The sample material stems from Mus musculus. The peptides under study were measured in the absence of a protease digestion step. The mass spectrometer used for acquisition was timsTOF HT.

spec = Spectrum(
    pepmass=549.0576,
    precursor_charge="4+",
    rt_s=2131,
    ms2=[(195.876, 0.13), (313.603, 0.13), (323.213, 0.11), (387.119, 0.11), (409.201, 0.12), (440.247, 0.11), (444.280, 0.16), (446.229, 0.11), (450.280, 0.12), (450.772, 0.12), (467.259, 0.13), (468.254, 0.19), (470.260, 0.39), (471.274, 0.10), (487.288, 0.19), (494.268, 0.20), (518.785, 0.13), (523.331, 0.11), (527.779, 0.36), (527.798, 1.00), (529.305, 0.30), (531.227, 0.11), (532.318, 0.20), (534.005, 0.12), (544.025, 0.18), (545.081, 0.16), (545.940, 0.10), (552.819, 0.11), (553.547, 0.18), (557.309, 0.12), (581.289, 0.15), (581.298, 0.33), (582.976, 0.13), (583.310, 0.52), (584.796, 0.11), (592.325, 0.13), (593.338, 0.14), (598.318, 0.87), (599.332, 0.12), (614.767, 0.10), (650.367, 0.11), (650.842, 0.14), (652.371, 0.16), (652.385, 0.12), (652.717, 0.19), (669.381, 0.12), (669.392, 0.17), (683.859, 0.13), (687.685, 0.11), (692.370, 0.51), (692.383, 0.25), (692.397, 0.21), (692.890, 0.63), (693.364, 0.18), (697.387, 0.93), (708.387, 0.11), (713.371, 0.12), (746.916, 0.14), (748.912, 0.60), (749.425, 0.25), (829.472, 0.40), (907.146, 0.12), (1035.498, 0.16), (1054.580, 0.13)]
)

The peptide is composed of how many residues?
18 residues in total.

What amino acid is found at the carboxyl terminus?
Arginine (R).

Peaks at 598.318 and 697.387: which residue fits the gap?
Delta = 99.069; match: valine (V) (residue mass 99.068).

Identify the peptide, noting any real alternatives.
* (ac)-AKVEQVLSLEPQHELKFR	secure

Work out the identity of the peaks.
323.21 b3-H2O
440.25 b8-H2O++
450.28 y3
470.26 b4
518.79 y8-H2O++
527.80 y8++
581.29 b5-NH3
583.31 y9-H2O++
598.32 b5
669.39 a6
683.86 y11-NH3++
692.37 y11++
692.40 y5
697.39 b6
748.91 y12++
829.47 y6
1054.58 y8

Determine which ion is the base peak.
The annotation at m/z 527.798 is y8++, which stands for the last 8 residues (PQHELKFR), charge 2+.